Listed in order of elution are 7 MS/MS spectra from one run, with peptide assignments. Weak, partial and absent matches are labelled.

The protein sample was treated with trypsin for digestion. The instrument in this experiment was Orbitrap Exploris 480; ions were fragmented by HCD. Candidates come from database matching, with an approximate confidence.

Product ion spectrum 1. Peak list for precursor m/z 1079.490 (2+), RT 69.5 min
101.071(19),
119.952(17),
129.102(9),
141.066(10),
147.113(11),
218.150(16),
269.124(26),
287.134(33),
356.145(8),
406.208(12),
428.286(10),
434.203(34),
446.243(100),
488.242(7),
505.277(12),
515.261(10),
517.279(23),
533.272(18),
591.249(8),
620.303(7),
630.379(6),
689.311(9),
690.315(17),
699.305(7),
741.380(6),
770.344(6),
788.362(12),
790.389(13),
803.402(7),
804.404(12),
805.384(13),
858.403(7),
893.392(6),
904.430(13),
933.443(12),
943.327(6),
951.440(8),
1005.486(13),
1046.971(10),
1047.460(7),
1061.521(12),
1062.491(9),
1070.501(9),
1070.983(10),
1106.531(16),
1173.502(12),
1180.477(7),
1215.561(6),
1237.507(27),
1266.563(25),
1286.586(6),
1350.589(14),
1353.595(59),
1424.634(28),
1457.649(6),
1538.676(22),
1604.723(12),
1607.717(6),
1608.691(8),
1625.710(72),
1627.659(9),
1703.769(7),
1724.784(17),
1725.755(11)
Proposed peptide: VYNDTTLLGMENQM[+15.9949]NQNR at M+1
Match confidence: 35%
Other possibilities: VYNDTTLLGM[+15.9949]ENQMNQNR at M+1 25%
Same sequence; the site is what is uncertain.
Neutral mass: 2156.965 Da (M+1 peak)
Ions assigned, taking the likeliest candidate:
101.071(19) <Imm-Q>,
119.952(17) <?>,
129.102(9) <?>,
141.066(10) <?>,
147.113(11) <?>,
218.150(16) <?>,
269.124(26) <?>,
287.134(33) <?>,
356.145(8) <?>,
406.208(12) <?>,
428.286(10) <?>,
434.203(34) <?>,
446.243(100) <?>,
488.242(7) <?>,
505.277(12) <?>,
515.261(10) <?>,
517.279(23) <?>,
533.272(18) <?>,
591.249(8) <?>,
620.303(7) <?>,
630.379(6) <?>,
689.311(9) <?>,
690.315(17) <?>,
699.305(7) <?>,
741.380(6) <?>,
770.344(6) <?>,
788.362(12) <?>,
790.389(13) <?>,
803.402(7) <?>,
804.404(12) <?>,
805.384(13) <?>,
858.403(7) <?>,
893.392(6) <?>,
904.430(13) <?>,
933.443(12) <?>,
943.327(6) <?>,
951.440(8) <?>,
1005.486(13) <?>,
1046.971(10) <?>,
1047.460(7) <?>,
1061.521(12) <?>,
1062.491(9) <?>,
1070.501(9) <?>,
1070.983(10) <?>,
1106.531(16) <?>,
1173.502(12) <y(10)-CH4SO>,
1180.477(7) <y(9)>,
1215.561(6) <?>,
1237.507(27) <y(10)>,
1266.563(25) <?>,
1286.586(6) <y(11)-CH4SO>,
1350.589(14) <y(11)>,
1353.595(59) <?>,
1424.634(28) <?>,
1457.649(6) <?>,
1538.676(22) <?>,
1604.723(12) <?>,
1607.717(6) <?>,
1608.691(8) <b(14)-H2O>,
1625.710(72) <?>,
1627.659(9) <?>,
1703.769(7) <?>,
1724.784(17) <?>,
1725.755(11) <?>

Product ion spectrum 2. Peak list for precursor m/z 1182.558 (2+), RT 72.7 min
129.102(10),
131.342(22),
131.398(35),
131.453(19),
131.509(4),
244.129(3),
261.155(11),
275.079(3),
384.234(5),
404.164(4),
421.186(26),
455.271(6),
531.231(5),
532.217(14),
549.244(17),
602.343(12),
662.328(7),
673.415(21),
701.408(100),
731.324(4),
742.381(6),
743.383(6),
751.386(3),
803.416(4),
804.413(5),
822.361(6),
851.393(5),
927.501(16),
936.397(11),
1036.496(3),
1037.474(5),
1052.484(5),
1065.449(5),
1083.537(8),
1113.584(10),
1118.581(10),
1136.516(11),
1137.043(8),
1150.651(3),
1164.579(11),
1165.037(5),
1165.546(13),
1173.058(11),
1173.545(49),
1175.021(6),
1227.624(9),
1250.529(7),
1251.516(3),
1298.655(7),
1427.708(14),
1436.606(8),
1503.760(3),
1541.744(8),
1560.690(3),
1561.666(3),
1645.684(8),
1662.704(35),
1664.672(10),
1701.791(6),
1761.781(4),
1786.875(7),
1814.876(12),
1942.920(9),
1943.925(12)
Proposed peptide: RGVAAFVPEWNAENC[+57.0215]IQC[+57.0215]NK at M+1
Match confidence: 99%
Other possibilities: n/a
Elemental formula: C101H155N31O31S2
Calculated mass: 2362.0947 Da
Neutral mass: 2363.101 Da (M+1 peak)
Ions assigned:
129.102(10) <y(1)-H2O>,
131.342(22) <?>,
131.398(35) <?>,
131.453(19) <?>,
131.509(4) <?>,
244.129(3) <y(2)-NH3>,
261.155(11) <y(2)>,
275.079(3) <int(NC[+57.0215])>,
384.234(5) <b(4)>,
404.164(4) <y(3)-NH3>,
421.186(26) <y(3)>,
455.271(6) <b(5)>,
531.231(5) <y(4)-H2O>,
532.217(14) <y(4)-NH3>,
549.244(17) <y(4)>,
602.343(12) <b(6)>,
662.328(7) <y(5)>,
673.415(21) <a(7)>,
701.408(100) <b(7)>,
731.324(4) <?>,
742.381(6) <?>,
743.383(6) <?>,
751.386(3) <?>,
803.416(4) <?>,
804.413(5) <?>,
822.361(6) <y(6)>,
851.393(5) <b(15)++>,
927.501(16) <b(9)>,
936.397(11) <y(7)>,
1036.496(3) <?>,
1037.474(5) <?>,
1052.484(5) <?>,
1065.449(5) <y(8)>,
1083.537(8) <?>,
1113.584(10) <b(10)>,
1118.581(10) <?>,
1136.516(11) <?>,
1137.043(8) <?>,
1150.651(3) <?>,
1164.579(11) <?>,
1165.037(5) <?>,
1165.546(13) <?>,
1173.058(11) <parent-H2O++>,
1173.545(49) <parent-NH3++>,
1175.021(6) <?>,
1227.624(9) <b(11)>,
1250.529(7) <y(10)>,
1251.516(3) <?>,
1298.655(7) <b(12)>,
1427.708(14) <b(13)>,
1436.606(8) <y(11)>,
1503.760(3) <?>,
1541.744(8) <b(14)>,
1560.690(3) <?>,
1561.666(3) <?>,
1645.684(8) <y(13)-NH3>,
1662.704(35) <y(13)>,
1664.672(10) <?>,
1701.791(6) <b(15)>,
1761.781(4) <y(14)>,
1786.875(7) <a(16)>,
1814.876(12) <b(16)>,
1942.920(9) <b(17)>,
1943.925(12) <b(17) isotope>

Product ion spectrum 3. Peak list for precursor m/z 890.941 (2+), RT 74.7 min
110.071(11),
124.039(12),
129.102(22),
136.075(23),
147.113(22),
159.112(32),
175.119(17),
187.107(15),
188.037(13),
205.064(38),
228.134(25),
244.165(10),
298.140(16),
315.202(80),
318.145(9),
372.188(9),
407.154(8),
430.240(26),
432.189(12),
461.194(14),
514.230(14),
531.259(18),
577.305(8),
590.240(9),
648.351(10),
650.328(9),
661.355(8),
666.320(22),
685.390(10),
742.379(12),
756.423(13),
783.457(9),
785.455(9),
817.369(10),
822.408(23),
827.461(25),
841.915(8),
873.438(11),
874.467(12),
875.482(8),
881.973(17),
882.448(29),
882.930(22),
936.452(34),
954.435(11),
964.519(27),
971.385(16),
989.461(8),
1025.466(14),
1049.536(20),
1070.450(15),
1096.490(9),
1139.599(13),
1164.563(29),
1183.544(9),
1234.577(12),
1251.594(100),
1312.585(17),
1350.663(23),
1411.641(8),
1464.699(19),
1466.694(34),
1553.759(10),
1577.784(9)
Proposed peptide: TD[-18.0106]VYENLHAAGVVDPAK
Match confidence: 45%
Other possibilities: T[-18.0106]DVYENLHAAGVVDPAK 45%
Same sequence; the site is what is uncertain.
Neutral mass: 1779.867 Da
Ions assigned, taking the likeliest candidate:
110.071(11) <Imm-H>,
124.039(12) <?>,
129.102(22) <y(1)-H2O>,
136.075(23) <Imm-Y>,
147.113(22) <y(1)>,
159.112(32) <?>,
175.119(17) <?>,
187.107(15) <?>,
188.037(13) <?>,
205.064(38) <?>,
228.134(25) <int(AGV)>,
244.165(10) <?>,
298.140(16) <b(3)>,
315.202(80) <y(3)>,
318.145(9) <?>,
372.188(9) <?>,
407.154(8) <int(YEN)>,
430.240(26) <?>,
432.189(12) <?>,
461.194(14) <?>,
514.230(14) <?>,
531.259(18) <?>,
577.305(8) <?>,
590.240(9) <b(5)>,
648.351(10) <?>,
650.328(9) <?>,
661.355(8) <?>,
666.320(22) <?>,
685.390(10) <y(7)>,
742.379(12) <y(14)++>,
756.423(13) <y(8)>,
783.457(9) <?>,
785.455(9) <?>,
817.369(10) <b(7)>,
822.408(23) <?>,
827.461(25) <y(9)>,
841.915(8) <?>,
873.438(11) <?>,
874.467(12) <?>,
875.482(8) <?>,
881.973(17) <?>,
882.448(29) <?>,
882.930(22) <?>,
936.452(34) <?>,
954.435(11) <b(8)>,
964.519(27) <y(10)>,
971.385(16) <?>,
989.461(8) <?>,
1025.466(14) <b(9)>,
1049.536(20) <?>,
1070.450(15) <?>,
1096.490(9) <?>,
1139.599(13) <?>,
1164.563(29) <?>,
1183.544(9) <?>,
1234.577(12) <b(12)-H2O>,
1251.594(100) <?>,
1312.585(17) <?>,
1350.663(23) <?>,
1411.641(8) <?>,
1464.699(19) <?>,
1466.694(34) <b(14)>,
1553.759(10) <?>,
1577.784(9) <?>

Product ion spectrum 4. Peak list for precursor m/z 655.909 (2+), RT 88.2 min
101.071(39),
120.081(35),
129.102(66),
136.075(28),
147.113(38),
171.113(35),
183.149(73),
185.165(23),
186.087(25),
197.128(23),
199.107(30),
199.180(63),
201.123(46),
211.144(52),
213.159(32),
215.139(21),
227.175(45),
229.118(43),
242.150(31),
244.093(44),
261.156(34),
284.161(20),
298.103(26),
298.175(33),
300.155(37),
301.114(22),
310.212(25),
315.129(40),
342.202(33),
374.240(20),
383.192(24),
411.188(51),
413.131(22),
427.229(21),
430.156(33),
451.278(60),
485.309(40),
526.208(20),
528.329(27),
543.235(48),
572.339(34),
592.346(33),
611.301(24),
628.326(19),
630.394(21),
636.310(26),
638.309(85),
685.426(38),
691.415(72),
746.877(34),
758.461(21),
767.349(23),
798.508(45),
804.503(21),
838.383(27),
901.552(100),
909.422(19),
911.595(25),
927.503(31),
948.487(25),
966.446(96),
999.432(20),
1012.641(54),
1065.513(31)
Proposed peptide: TPVTLILSPLQK at M+1
Match confidence: 99%
Other possibilities: n/a
Elemental formula: C61H108N14O17
Calculated mass: 1308.8017 Da
Neutral mass: 1309.803 Da (M+1 peak)
Ions assigned:
101.071(39) <Imm-Q>,
120.081(35) <?>,
129.102(66) <y(1)-H2O>,
136.075(28) <?>,
147.113(38) <y(1)>,
171.113(35) <a(2)>,
183.149(73) <?>,
185.165(23) <?>,
186.087(25) <?>,
197.128(23) <?>,
199.107(30) <b(2)>,
199.180(63) <?>,
201.123(46) <?>,
211.144(52) <?>,
213.159(32) <?>,
215.139(21) <?>,
227.175(45) <?>,
229.118(43) <?>,
242.150(31) <?>,
244.093(44) <?>,
261.156(34) <?>,
284.161(20) <?>,
298.103(26) <?>,
298.175(33) <b(3)>,
300.155(37) <?>,
301.114(22) <?>,
310.212(25) <?>,
315.129(40) <?>,
342.202(33) <?>,
374.240(20) <?>,
383.192(24) <?>,
411.188(51) <?>,
413.131(22) <?>,
427.229(21) <?>,
430.156(33) <?>,
451.278(60) <?>,
485.309(40) <y(4)>,
526.208(20) <?>,
528.329(27) <?>,
543.235(48) <?>,
572.339(34) <y(5)>,
592.346(33) <?>,
611.301(24) <?>,
628.326(19) <?>,
630.394(21) <?>,
636.310(26) <?>,
638.309(85) <?>,
685.426(38) <y(6)>,
691.415(72) <?>,
746.877(34) <?>,
758.461(21) <?>,
767.349(23) <?>,
798.508(45) <y(7)>,
804.503(21) <?>,
838.383(27) <?>,
901.552(100) <?>,
909.422(19) <?>,
911.595(25) <y(8)>,
927.503(31) <?>,
948.487(25) <?>,
966.446(96) <?>,
999.432(20) <?>,
1012.641(54) <y(9)>,
1065.513(31) <?>

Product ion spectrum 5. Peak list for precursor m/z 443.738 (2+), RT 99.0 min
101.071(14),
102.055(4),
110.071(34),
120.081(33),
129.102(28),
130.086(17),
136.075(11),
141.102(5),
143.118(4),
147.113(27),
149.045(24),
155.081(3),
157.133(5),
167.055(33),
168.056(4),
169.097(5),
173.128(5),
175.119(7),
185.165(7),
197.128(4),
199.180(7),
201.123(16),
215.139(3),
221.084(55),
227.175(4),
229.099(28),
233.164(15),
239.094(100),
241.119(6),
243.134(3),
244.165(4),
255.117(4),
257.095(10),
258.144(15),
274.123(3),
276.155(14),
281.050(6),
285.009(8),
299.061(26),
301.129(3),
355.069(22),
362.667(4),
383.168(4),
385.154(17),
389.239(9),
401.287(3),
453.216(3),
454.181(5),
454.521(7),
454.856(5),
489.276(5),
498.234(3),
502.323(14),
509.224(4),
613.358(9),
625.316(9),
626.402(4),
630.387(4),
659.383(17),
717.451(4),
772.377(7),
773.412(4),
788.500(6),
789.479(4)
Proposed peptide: C[+57.0215]LQ[-17.0265]LIEK
Match confidence: 65%
Other possibilities: n/a
Neutral mass: 885.461 Da
Ions assigned:
101.071(14) <?>,
102.055(4) <Imm-E>,
110.071(34) <?>,
120.081(33) <?>,
129.102(28) <y(1)-H2O>,
130.086(17) <y(1)-NH3>,
136.075(11) <?>,
141.102(5) <?>,
143.118(4) <?>,
147.113(27) <y(1)>,
149.045(24) <?>,
155.081(3) <?>,
157.133(5) <?>,
167.055(33) <?>,
168.056(4) <?>,
169.097(5) <?>,
173.128(5) <?>,
175.119(7) <?>,
185.165(7) <?>,
197.128(4) <?>,
199.180(7) <?>,
201.123(16) <?>,
215.139(3) <?>,
221.084(55) <?>,
227.175(4) <?>,
229.099(28) <?>,
233.164(15) <?>,
239.094(100) <?>,
241.119(6) <?>,
243.134(3) <?>,
244.165(4) <?>,
255.117(4) <?>,
257.095(10) <?>,
258.144(15) <y(2)-H2O>,
274.123(3) <b(2)>,
276.155(14) <y(2)>,
281.050(6) <?>,
285.009(8) <?>,
299.061(26) <?>,
301.129(3) <?>,
355.069(22) <?>,
362.667(4) <?>,
383.168(4) <?>,
385.154(17) <b(3)>,
389.239(9) <y(3)>,
401.287(3) <?>,
453.216(3) <?>,
454.181(5) <?>,
454.521(7) <?>,
454.856(5) <?>,
489.276(5) <?>,
498.234(3) <b(4)>,
502.323(14) <y(4)>,
509.224(4) <?>,
613.358(9) <y(5)>,
625.316(9) <?>,
626.402(4) <?>,
630.387(4) <?>,
659.383(17) <?>,
717.451(4) <?>,
772.377(7) <?>,
773.412(4) <?>,
788.500(6) <?>,
789.479(4) <?>

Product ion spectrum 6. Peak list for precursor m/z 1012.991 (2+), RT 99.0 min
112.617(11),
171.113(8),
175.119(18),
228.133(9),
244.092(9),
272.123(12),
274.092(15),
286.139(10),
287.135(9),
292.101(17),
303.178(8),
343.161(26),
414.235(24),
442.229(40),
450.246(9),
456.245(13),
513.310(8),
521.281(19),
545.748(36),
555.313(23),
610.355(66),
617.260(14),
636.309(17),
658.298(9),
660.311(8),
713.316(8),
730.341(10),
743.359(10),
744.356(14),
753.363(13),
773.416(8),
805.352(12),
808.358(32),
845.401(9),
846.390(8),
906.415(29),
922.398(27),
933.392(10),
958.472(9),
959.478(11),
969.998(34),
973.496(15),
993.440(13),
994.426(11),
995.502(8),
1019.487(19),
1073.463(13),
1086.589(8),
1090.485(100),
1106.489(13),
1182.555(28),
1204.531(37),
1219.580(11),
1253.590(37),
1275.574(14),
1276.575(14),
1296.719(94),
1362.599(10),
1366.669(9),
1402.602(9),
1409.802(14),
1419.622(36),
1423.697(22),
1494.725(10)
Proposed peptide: VDLSDAGLAYLTAEEEEAK at M+1
Match confidence: 90%
Other possibilities: n/a
Elemental formula: C87H138N20O35
Calculated mass: 2022.9633 Da
Neutral mass: 2023.967 Da (M+1 peak)
Ions assigned:
112.617(11) <?>,
171.113(8) <?>,
175.119(18) <?>,
228.133(9) <?>,
244.092(9) <?>,
272.123(12) <?>,
274.092(15) <?>,
286.139(10) <?>,
287.135(9) <?>,
292.101(17) <?>,
303.178(8) <?>,
343.161(26) <?>,
414.235(24) <?>,
442.229(40) <?>,
450.246(9) <?>,
456.245(13) <?>,
513.310(8) <?>,
521.281(19) <?>,
545.748(36) <?>,
555.313(23) <?>,
610.355(66) <?>,
617.260(14) <?>,
636.309(17) <?>,
658.298(9) <b(7)>,
660.311(8) <?>,
713.316(8) <?>,
730.341(10) <?>,
743.359(10) <?>,
744.356(14) <?>,
753.363(13) <b(8)-H2O>,
773.416(8) <?>,
805.352(12) <y(7)>,
808.358(32) <?>,
845.401(9) <?>,
846.390(8) <?>,
906.415(29) <y(8)>,
922.398(27) <?>,
933.392(10) <?>,
958.472(9) <?>,
959.478(11) <?>,
969.998(34) <?>,
973.496(15) <?>,
993.440(13) <?>,
994.426(11) <?>,
995.502(8) <?>,
1019.487(19) <y(9)>,
1073.463(13) <?>,
1086.589(8) <?>,
1090.485(100) <?>,
1106.489(13) <?>,
1182.555(28) <y(10)>,
1204.531(37) <?>,
1219.580(11) <?>,
1253.590(37) <y(11)>,
1275.574(14) <?>,
1276.575(14) <?>,
1296.719(94) <?>,
1362.599(10) <?>,
1366.669(9) <y(12)>,
1402.602(9) <?>,
1409.802(14) <?>,
1419.622(36) <?>,
1423.697(22) <y(13)>,
1494.725(10) <y(14)>

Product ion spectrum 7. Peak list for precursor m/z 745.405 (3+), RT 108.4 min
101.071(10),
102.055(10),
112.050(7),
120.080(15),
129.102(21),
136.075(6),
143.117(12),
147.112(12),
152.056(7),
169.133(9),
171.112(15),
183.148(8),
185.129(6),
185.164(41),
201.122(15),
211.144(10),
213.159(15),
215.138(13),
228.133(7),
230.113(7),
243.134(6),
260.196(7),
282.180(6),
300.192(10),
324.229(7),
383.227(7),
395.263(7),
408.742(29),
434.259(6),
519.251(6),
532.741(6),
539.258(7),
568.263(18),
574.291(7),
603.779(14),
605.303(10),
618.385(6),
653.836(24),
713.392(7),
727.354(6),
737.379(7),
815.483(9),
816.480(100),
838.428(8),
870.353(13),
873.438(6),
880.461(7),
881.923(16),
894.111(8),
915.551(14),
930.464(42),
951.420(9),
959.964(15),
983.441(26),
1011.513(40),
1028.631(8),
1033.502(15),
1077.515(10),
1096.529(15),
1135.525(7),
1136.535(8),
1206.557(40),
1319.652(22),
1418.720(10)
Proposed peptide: VIDGATNEELAALVPTIAISSK, carrying a sodium ion in place of a proton (+21.982 Da) at an undetermined site
Match confidence: 40%
Other possibilities: n/a
Neutral mass: 2233.193 Da
Ions assigned:
101.071(10) <?>,
102.055(10) <Imm-E>,
112.050(7) <?>,
120.080(15) <?>,
129.102(21) <y(1)-H2O>,
136.075(6) <?>,
143.117(12) <?>,
147.112(12) <y(1)>,
152.056(7) <?>,
169.133(9) <?>,
171.112(15) <?>,
183.148(8) <?>,
185.129(6) <int(LA)>,
185.164(41) <a(2)>,
201.122(15) <int(IS)>,
211.144(10) <?>,
213.159(15) <b(2)>,
215.138(13) <int(TI)>,
228.133(7) <?>,
230.113(7) <int(GAT)>,
243.134(6) <int(EL)>,
260.196(7) <?>,
282.180(6) <?>,
300.192(10) <a(3)>,
324.229(7) <?>,
383.227(7) <int(PTIA)>,
395.263(7) <?>,
408.742(29) <y(8)++>,
434.259(6) <y(4)>,
519.251(6) <?>,
532.741(6) <?>,
539.258(7) <?>,
568.263(18) <?>,
574.291(7) <?>,
603.779(14) <?>,
605.303(10) <?>,
618.385(6) <y(6)>,
653.836(24) <?>,
713.392(7) <?>,
727.354(6) <?>,
737.379(7) <?>,
815.483(9) <?>,
816.480(100) <y(8)>,
838.428(8) <?>,
870.353(13) <?>,
873.438(6) <?>,
880.461(7) <?>,
881.923(16) <?>,
894.111(8) <?>,
915.551(14) <y(9)>,
930.464(42) <?>,
951.420(9) <b(9)>,
959.964(15) <?>,
983.441(26) <?>,
1011.513(40) <y(20)++>,
1028.631(8) <y(10)>,
1033.502(15) <?>,
1077.515(10) <?>,
1096.529(15) <?>,
1135.525(7) <b(11)>,
1136.535(8) <b(11) isotope>,
1206.557(40) <b(12)>,
1319.652(22) <b(13)>,
1418.720(10) <b(14)>